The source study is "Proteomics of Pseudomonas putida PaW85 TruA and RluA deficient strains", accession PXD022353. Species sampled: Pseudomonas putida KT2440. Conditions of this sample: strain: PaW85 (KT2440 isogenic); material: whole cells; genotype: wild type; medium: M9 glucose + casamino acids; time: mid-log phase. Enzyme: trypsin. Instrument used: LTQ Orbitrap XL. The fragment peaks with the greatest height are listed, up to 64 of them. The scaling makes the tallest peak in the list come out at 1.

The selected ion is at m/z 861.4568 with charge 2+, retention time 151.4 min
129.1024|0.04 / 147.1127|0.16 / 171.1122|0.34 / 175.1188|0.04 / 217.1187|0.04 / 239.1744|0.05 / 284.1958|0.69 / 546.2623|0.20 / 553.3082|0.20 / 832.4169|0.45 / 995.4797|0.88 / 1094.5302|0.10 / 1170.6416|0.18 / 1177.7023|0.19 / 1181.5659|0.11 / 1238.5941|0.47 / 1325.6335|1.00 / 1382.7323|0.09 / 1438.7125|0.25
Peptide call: VAIISGSVYGTAEEVAR
Confidence: more likely than not
Other candidates: VAILSGSVYGTAEEVAR [less likely]
Peak labels (top candidate): 1325.6335 is y13, 995.4797 is y9, 284.1958 is b3, 1238.5941 is y12, 832.4169 is y8, 171.1122 is b2, 1438.7125 is y14, 1181.5659 is y11, 1094.5302 is y10, 175.1188 is y1